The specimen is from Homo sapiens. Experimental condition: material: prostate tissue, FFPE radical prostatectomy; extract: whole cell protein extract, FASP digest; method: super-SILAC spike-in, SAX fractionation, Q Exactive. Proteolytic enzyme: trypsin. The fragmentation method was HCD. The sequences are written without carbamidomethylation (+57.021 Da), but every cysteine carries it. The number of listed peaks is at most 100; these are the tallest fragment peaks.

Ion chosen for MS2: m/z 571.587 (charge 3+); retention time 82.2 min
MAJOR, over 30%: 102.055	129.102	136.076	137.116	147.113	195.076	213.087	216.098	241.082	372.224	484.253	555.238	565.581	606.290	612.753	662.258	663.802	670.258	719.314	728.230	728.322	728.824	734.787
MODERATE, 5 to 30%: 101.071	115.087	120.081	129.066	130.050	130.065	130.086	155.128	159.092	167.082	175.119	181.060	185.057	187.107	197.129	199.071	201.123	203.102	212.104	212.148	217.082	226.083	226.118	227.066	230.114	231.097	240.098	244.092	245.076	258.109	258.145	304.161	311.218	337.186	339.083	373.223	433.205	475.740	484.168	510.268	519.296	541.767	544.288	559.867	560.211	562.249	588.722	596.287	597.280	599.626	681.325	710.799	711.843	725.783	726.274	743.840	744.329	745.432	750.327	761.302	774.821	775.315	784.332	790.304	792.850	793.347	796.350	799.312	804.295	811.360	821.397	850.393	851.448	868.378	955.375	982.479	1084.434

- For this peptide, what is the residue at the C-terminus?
  Lysine [K].

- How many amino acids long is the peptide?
  13 residues.

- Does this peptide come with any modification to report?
  No, none to report.

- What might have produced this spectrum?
  1) QEEDEDYREFPQK	0.99

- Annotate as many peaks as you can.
  y1+ at 147.113 | y3+ at 372.224 | y4+ at 519.296 | y7++ at 484.253 | y8++ at 541.767 | y9++ at 606.290 | y10++ at 663.802 | y11++ at 728.322 | y12++ at 792.850 | b2+ at 258.109 | y1-H2O+ at 129.102 | y1-NH3+ at 130.086 | y2-NH3+ at 258.145 | y7-NH3++ at 475.740 | y9-H2O++ at 597.280 | y11-H2O++ at 719.314 | y12-NH3++ at 784.332 | b2-H2O+ at 240.098 | b2-NH3+ at 241.082 | b4-H2O+ at 484.168 | b6-H2O+ at 728.230 | b9-H2O++ at 588.722 | b10-H2O++ at 662.258 | b12-H2O++ at 774.821 | b12-NH3++ at 775.315 | a1+ at 101.071 | a2+ at 230.114 | prec-H2O+++ at 565.581 | internal-YREF at 596.287 | immonium E at 102.055 | immonium F at 120.081 | immonium Y at 136.076 | y11++ M+1 at 728.824 | y12++ M+1 at 793.347

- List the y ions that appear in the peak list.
  y1, y3, y4, y7, y8, y9, y10, y11 and y12.